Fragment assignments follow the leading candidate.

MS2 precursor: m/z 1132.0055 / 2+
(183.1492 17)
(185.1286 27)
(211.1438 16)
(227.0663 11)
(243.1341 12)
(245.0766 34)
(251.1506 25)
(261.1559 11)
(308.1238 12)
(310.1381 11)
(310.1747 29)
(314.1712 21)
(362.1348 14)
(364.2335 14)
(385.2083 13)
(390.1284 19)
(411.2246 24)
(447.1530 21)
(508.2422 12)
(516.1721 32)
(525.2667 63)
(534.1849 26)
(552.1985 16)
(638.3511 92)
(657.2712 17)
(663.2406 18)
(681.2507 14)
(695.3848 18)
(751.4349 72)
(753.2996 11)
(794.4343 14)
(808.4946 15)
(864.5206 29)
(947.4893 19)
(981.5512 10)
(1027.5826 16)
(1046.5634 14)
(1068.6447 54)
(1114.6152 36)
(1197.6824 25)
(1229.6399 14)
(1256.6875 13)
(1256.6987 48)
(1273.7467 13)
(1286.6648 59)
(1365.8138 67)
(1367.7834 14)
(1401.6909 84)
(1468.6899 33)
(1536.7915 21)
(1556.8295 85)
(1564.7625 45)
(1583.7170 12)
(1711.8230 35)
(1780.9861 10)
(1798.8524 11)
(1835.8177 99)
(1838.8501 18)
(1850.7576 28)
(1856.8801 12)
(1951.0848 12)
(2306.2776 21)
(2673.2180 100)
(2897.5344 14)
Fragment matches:
310.1747 y2
411.2246 y3
525.2667 y4
638.3511 y5
751.4349 y6
864.5206 y7
1027.5826 y8
1114.6152 y9
1229.6399 y10
1286.6648 y11
1401.6909 y12
1564.7625 y13
1711.8230 y14
1798.8524 y15
245.0766 b2
552.1985 b5
508.2422 y4-NH3
1838.8501 y16-NH3
227.0663 b2-H2O
390.1284 b3-H2O
447.1530 b4-H2O
534.1849 b5-H2O
681.2507 b6-H2O
308.1238 YGS internal
Putative peptide: EDYGSFYDGDSYIILNTYK
Conf.: near certain, 99%
Alternative assignments: none close
Modifications: none
Monoisotopic mass: 2262.0005 Da
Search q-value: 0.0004
Protein: Gelsolin-like domain-containing protein (NEMVEDRAFT_v1g158484, A7RGV0)
Position in protein: 64-82
Taxon: Nematostella vectensis
Neutral mass: 2261.996 Da

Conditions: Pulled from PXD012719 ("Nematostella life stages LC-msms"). This one is from Nematostella vectensis. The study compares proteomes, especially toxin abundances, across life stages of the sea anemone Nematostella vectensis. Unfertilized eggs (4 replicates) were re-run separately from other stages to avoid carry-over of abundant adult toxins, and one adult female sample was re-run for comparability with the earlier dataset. Peptides were produced with trypsin as the protease. MS/MS acquired on Q Exactive. Charge deconvolution was applied to those fragments whose charge was readable.